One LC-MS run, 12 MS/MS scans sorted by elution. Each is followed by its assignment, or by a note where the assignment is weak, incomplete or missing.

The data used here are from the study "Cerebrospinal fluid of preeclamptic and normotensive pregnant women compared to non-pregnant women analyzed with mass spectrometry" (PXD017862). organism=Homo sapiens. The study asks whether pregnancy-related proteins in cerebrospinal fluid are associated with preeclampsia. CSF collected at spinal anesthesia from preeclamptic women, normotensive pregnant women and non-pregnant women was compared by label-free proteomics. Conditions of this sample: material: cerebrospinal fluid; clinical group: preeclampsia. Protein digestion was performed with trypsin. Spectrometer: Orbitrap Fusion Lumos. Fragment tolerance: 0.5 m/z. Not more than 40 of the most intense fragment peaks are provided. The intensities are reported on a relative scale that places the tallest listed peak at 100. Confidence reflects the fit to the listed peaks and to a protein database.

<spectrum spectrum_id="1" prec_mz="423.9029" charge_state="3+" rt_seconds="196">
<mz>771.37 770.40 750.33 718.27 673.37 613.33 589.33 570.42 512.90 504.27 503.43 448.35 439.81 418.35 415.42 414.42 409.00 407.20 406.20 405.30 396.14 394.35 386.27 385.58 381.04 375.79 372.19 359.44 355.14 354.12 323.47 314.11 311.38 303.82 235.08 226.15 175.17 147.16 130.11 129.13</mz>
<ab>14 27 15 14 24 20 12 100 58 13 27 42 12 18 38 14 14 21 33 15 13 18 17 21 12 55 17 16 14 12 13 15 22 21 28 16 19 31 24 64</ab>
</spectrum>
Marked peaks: 147.16 y1+; 673.37 y8+; 770.40 y9+; 385.58 y9++; 129.13 y1-H2O+; 439.81 b11-H2O++; 771.37 y9+ M+1
Ranked matches:
1. KGDKAPGGGGANLK: 0.90
Elemental formula: C53H92N18O18
Intensity explained: 20%
Species: Homo sapiens

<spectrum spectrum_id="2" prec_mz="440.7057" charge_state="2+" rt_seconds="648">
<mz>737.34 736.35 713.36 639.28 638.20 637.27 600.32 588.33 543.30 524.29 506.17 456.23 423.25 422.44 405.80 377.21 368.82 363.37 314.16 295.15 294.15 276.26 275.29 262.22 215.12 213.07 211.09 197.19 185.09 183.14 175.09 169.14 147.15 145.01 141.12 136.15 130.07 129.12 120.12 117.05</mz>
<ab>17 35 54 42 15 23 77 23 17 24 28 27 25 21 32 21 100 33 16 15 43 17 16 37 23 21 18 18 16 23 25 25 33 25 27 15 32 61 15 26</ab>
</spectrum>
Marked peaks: none made
Ranked matches: no confident match

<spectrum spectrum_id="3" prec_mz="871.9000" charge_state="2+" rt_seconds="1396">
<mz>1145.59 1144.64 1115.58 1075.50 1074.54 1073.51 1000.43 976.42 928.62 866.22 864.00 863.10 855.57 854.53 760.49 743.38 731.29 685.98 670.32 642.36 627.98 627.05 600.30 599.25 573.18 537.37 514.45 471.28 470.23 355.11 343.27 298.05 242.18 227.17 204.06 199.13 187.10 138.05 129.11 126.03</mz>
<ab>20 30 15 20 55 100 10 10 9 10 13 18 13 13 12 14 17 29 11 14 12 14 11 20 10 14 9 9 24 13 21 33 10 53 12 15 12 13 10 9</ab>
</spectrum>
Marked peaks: 642.36 y5+; 743.38 y6+; 1115.58 y9+; 627.05 y10++; 1000.43 b9+; 863.10 parent-H2O++
Ranked matches:
1. GC(+57.02)SEGHC(+57.02)LVTPEIQR: 0.90
Elemental formula: C70H115N23O25S2
Intensity explained: 11%
Species: Homo sapiens

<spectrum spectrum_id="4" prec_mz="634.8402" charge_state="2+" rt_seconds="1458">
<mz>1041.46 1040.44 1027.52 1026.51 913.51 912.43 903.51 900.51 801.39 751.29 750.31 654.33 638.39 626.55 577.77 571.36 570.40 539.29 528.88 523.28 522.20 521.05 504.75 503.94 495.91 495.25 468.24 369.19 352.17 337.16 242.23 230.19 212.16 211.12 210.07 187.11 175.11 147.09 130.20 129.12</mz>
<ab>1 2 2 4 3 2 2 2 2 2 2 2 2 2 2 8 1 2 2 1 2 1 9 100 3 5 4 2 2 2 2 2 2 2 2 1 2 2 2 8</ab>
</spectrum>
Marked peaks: none made
Ranked matches: none found

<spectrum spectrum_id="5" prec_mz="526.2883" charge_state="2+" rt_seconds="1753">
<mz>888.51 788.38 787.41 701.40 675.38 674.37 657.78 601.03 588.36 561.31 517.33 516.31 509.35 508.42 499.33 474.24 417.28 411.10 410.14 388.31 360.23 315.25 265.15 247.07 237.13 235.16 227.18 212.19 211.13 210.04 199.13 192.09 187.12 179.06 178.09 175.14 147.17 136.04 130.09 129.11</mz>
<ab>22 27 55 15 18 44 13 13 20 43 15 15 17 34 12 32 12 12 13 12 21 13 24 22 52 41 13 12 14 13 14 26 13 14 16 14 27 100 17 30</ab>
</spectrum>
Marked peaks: 147.17 y1+; 474.24 y4+; 561.31 y5+; 674.37 y6+; 787.41 y7+; 888.51 y8+; 265.15 b2+; 129.11 y1-H2O+; 247.07 b2-H2O+; 360.23 b3-H2O+; 237.13 a2+; 788.38 y7+ M+1
Ranked matches:
1. YTLLSPTEK: 0.99
Elemental formula: C48H78N10O16
Intensity explained: 42%
Species: Homo sapiens

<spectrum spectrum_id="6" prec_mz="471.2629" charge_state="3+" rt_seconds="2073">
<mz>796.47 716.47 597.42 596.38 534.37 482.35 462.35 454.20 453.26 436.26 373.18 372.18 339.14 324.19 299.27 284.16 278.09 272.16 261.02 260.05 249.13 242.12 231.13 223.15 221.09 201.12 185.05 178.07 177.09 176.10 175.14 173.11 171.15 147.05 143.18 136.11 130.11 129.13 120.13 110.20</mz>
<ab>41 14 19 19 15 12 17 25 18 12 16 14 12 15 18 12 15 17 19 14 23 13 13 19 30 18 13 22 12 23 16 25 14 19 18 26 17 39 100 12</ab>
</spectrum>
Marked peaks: 147.05 y1+; 482.35 y4+; 716.47 y6+; 372.18 y9+++; 299.27 b3+; 462.35 b4+; 534.37 b9++; 129.13 y1-H2O+; 110.20 imm H; 120.13 imm F; 136.11 imm Y
Ranked matches:
1. KGIYSFSFHVVK: 0.99
Elemental formula: C69H102N16O16
Intensity explained: 35%
Species: Homo sapiens

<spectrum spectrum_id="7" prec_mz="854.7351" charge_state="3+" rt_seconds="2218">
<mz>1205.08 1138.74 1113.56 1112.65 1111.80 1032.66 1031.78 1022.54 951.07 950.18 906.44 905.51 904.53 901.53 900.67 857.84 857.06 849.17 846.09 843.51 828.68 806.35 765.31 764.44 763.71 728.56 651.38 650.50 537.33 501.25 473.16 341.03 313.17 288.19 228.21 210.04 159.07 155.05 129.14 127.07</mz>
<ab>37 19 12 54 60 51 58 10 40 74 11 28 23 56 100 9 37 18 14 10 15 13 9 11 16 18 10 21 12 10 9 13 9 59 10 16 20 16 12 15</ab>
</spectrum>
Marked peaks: 288.19 y2+; 537.33 y8++; 650.50 y10++; 728.56 y12++; 763.71 y13++; 828.68 y14++; 857.06 y15++; 900.67 y16++; 950.18 y17++; 1031.78 y18++; 1111.80 y19++; 155.05 b2+; 341.03 b3+; 501.25 b4+; 1022.54 y18-H2O++; 127.07 a2+; 313.17 a3+; 473.16 a4+ or y7++; 159.07 imm W
Ranked matches:
1. GPWC(+57.02)YVSGEAGVPEKRPC(+57.02)EDLR: 0.99
Elemental formula: C110H168N32O35S2
Intensity explained: 55%
Species: Homo sapiens

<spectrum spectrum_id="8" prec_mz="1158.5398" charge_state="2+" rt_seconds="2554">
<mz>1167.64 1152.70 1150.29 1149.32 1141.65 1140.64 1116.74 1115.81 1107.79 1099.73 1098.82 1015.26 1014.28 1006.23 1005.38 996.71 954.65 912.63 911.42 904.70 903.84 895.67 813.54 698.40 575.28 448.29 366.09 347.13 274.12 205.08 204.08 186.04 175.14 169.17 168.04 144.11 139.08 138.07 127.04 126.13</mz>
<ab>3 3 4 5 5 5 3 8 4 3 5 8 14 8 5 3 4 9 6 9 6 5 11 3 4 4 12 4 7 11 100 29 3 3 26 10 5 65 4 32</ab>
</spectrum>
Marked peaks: 175.14 y1+; 274.12 y2+; 911.42 y7+; 1140.64 y9+; 347.13 b3+; 575.28 b5+; 1006.23 b10+
Ranked matches:
1. MSQIDISSGSGLNDGQWHEVR: 0.90
Elemental formula: C96H150N30O35S
Intensity explained: 8%
Species: Homo sapiens

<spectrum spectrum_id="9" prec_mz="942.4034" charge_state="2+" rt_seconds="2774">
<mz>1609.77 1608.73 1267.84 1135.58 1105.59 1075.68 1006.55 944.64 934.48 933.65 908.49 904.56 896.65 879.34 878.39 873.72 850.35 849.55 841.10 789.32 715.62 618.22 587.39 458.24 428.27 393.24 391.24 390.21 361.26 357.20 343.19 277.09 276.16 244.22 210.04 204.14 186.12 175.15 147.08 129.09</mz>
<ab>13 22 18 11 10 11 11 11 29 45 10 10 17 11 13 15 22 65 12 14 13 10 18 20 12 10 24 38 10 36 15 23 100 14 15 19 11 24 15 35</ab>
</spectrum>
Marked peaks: 147.08 y1+; 204.14 y2+; 129.09 y1-H2O+; 186.12 y2-H2O+; 175.15 a2+; 361.26 a4+; 841.10 b14++ or y14++; 933.65 parent-H2O++
Ranked matches:
1. SDEGKYTC(+57.02)FAENFMGK: 0.60

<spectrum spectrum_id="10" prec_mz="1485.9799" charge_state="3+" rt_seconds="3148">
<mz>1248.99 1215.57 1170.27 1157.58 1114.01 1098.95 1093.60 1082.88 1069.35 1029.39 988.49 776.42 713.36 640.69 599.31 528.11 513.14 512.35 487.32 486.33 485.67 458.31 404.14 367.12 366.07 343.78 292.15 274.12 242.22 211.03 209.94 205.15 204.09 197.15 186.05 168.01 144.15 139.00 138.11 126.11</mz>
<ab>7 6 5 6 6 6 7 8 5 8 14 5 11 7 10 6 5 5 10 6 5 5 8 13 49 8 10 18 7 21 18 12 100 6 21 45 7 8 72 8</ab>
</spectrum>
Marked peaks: 138.11 y2++; 404.14 y3+; 776.42 y6+; 988.49 y8+; 1215.57 y10+; 242.22 b3+; 186.05 b4++; 486.33 b5+; 599.31 b6+; 713.36 b7+; 458.31 a5+
Ranked matches:
1. AAVEDINPADDPNNQGEDEFEEAEQVREENLPDENEEQK: 0.90
Elemental formula: C182H275N51O80
Intensity explained: 28%
Species: Homo sapiens

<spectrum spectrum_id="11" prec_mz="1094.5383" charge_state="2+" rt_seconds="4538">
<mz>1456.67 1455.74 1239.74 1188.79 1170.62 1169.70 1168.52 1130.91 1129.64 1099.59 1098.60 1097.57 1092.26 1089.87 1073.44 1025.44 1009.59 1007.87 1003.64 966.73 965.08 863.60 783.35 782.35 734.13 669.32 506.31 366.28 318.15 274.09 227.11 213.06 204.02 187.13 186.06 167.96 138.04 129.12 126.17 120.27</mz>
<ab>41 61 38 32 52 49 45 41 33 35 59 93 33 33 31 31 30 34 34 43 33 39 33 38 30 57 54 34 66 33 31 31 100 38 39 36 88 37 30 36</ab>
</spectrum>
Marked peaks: 506.31 y4+; 1097.57 y9+; 1168.52 y10+; 1239.74 y11+; 1455.74 y13+; 129.12 y1-H2O+; 318.15 b3-H2O+; 1170.62 b12-H2O+; 120.27 imm F; 1098.60 y9+ M+1; 1456.67 y13+ M+1
Ranked matches:
1. STFVGQISEAAPLYSMIMDK: 0.90
Elemental formula: C97H154N22O31S2
Intensity explained: 34%
Species: Homo sapiens

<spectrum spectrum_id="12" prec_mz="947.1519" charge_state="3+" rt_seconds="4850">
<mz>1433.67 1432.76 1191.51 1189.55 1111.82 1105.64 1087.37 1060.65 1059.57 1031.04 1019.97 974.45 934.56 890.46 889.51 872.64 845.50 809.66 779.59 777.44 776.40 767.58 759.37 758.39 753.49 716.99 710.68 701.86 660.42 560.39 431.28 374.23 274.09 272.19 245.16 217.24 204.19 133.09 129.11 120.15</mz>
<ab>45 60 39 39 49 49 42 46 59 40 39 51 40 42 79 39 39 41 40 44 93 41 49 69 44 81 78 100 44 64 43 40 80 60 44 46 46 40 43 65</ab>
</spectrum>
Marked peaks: 560.39 y5+; 776.40 y7+; 889.51 y8+; 1059.57 y10+; 1432.76 y13+; 716.99 y13++; 272.19 b3+; 845.50 b8-H2O+; 120.15 imm F; 777.44 y7+ M+1; 890.46 y8+ M+1; 1060.65 y10+ M+1; 1433.67 y13+ M+1
Ranked matches:
1. SALLYDSLQTESVPFEGLLSEGNTIR: 0.90
Elemental formula: C125H199N31O44
Intensity explained: 37%
Species: Homo sapiens